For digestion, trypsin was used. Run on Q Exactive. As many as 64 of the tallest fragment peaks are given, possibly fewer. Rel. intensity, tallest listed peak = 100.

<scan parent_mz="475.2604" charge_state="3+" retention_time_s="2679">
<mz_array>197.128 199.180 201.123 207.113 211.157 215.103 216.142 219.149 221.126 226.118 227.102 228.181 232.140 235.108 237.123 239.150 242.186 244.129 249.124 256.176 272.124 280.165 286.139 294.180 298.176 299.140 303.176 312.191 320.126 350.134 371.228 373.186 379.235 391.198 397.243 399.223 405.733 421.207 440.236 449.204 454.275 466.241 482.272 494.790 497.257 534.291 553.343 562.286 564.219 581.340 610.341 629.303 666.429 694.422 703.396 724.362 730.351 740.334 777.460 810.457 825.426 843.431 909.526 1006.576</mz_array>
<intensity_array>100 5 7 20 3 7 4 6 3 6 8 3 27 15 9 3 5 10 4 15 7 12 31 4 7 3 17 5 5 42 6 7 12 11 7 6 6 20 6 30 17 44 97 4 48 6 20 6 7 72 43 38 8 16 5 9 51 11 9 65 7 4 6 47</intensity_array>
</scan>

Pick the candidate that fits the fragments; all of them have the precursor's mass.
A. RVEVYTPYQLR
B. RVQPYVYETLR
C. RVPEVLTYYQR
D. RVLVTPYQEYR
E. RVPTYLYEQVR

Answer: C

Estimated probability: 99%
Interpreted peaks:
228.18 a2
239.15 b2-NH3
256.18 b2
303.18 y2
454.28 a4
466.24 y3
482.27 b4
553.34 a5
581.34 b5
629.30 y4
666.43 a6
694.42 b6
730.35 y5
777.46 b7-H2O
825.43 y6-H2O
843.43 y6